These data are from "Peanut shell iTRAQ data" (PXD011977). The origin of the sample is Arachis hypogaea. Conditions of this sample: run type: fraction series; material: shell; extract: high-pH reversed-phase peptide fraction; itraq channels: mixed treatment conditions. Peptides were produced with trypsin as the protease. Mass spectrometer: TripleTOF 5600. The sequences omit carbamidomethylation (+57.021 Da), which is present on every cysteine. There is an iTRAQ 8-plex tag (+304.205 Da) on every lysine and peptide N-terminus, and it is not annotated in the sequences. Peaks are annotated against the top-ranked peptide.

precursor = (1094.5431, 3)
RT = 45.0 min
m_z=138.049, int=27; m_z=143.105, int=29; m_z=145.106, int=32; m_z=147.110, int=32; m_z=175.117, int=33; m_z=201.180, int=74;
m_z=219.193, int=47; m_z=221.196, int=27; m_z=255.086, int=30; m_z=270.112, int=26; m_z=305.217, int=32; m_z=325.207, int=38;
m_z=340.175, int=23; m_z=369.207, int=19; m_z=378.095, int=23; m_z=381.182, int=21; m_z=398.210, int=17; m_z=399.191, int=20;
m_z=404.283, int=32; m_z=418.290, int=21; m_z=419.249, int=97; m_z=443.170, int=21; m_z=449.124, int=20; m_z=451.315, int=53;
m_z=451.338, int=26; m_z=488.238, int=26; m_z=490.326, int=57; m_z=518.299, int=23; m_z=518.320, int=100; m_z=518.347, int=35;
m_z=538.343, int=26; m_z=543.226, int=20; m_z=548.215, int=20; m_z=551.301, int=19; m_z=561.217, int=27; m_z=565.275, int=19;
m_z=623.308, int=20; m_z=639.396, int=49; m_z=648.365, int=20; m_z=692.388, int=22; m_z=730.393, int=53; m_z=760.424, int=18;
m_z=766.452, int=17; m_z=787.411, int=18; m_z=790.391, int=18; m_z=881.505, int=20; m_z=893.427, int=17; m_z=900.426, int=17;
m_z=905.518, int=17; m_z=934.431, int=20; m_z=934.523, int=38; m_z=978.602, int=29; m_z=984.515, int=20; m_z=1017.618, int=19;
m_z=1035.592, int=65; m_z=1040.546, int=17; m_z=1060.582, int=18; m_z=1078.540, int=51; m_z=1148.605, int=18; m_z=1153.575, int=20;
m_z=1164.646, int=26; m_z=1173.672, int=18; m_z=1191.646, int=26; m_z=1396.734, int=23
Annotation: 451.315 is y1 +K, 538.343 is y2 +S, 639.396 is y3 +T, 881.505 is y5 +EL, 1035.592 is y7 +GP, 518.299 is y7²⁺, 1164.646 is y8 +E, 1396.734 is y10 +MT, 419.249 is b1 +N, 518.320 is b2 +V, 730.393 is b4 +PN[+0.9840], 787.411 is b5 +G, 1078.540 is b8 +FGS, 1191.646 is b9 +I, 490.326 is a2, 378.095 is internal M[+15.9949]DD
Proposed peptide: NVPN[+0.9840]GFGSIFAM[+15.9949]DDVMTEGPELTSK, moderate, 75%; or NVPN[+0.9840]GFGSIFAMDDVM[+15.9949]TEGPELTSK, very weak, 20%
Same sequence; the site is what is uncertain.
Measured neutral mass: 3280.607 Da